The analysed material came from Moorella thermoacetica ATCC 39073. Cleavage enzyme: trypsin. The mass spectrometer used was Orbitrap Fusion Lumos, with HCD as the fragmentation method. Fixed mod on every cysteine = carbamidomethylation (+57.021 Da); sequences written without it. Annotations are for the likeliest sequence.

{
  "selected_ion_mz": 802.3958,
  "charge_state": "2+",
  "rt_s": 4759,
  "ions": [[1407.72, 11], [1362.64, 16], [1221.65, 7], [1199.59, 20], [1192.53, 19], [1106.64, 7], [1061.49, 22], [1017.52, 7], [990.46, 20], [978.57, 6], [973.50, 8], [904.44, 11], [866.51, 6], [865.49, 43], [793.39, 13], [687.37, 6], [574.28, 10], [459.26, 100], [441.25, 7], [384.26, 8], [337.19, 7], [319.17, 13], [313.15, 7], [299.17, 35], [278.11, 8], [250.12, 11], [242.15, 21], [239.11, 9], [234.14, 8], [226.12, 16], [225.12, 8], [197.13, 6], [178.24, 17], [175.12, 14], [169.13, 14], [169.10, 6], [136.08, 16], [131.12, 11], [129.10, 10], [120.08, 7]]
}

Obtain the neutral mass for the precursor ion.
1602.777 Da = 2 × (m/z − 1.00728).

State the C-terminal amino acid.
Residue: lysine (K).

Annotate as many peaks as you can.
y2 +SK (234.14) | y4 +PQ (459.26) | y5 +D (574.28) | y6 +L (687.37) | y9 +GMD (990.46) | y10 +A (1061.49) | y11 +M (1192.53) | y13 +GL (1362.64) | b2 +LQ (242.15) | b3 +G (299.17) | y1-H2O (129.10) | y4-H2O (441.25) | b2-NH3 (225.12) | prec-H2O²⁺ (793.39) | int PQ (226.12) | int PQS (313.15)

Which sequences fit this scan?
LQGLMAGMDLDPQSK
Match probability: 0.99

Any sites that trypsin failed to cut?
There are none.